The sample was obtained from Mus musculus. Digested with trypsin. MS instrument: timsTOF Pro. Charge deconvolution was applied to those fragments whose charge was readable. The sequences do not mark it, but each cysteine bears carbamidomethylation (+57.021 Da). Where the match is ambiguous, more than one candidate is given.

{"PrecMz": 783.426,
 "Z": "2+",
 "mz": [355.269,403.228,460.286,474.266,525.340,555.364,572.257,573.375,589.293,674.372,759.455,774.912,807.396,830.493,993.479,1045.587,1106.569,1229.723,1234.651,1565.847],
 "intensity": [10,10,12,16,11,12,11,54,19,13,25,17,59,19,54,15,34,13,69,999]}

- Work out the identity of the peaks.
  403.228	y4
474.266	y5
589.293	y6
807.396	y8
993.479	y9
1106.569	y10
674.372	y12(2+)
460.286	b4
573.375	b5
759.455	b6
830.493	b7
1234.651	b11
572.257	y6-NH3
555.364	b5-H2O
774.912	precursor-NH3(2+)
1565.847	precursor
355.269	internal IKL

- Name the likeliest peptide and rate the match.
  AFIKLWAFDAAQGK
ID confidence: near certain, 99%

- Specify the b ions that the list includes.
  b4, b5, b6, b7 and b11.

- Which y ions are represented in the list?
  y4, y5, y6, y8, y9, y10 and y12.